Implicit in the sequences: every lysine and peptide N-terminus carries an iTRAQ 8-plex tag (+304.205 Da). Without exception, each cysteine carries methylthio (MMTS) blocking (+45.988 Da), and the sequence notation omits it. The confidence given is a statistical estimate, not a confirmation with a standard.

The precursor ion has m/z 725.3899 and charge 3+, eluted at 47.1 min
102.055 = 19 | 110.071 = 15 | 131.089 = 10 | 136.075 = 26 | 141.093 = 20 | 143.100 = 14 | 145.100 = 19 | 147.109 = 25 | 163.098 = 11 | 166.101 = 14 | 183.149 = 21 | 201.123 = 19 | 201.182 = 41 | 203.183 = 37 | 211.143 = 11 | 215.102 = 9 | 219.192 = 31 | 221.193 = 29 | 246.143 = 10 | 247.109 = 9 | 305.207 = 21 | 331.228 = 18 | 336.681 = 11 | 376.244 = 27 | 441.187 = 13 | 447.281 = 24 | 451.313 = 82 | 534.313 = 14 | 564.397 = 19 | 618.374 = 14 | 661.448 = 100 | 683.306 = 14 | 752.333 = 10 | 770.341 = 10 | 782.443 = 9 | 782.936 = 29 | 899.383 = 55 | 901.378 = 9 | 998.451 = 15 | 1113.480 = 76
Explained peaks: y3 = 661.448, y1 = 451.313, b8 = 1113.480, b6 = 899.383, b1 = 376.244, b2 = 447.281, internal LP-CO = 183.149, intact tag = 305.207, internal IS = 201.123, y2 = 564.397, Imm-E = 102.055, y3²⁺ = 331.228, b7 = 998.451, b3 = 534.313, b4 = 683.306, internal LP = 211.143, b5-H2O = 752.333, b5 = 770.341, internal VD = 215.102
Best hit: AASCSEVDISSLPLK - near certain
Modifications: only the fixed ones; Explained intensity: 59%; Bond coverage: 11 of 14; Observed mass: 2173.148 Da; Residues whose order the peaks leave open: I9-L12

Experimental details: Origin (species): Trichinella pseudospiralis. Conditions of this sample: material: excretory-secretory products of muscle larvae; time: muscle larva stage; isolates mixed: USA, Australia, Russia (2 channels each). Peptides were generated by digestion with trypsin. The mass spectrometer used for acquisition was Q Exactive.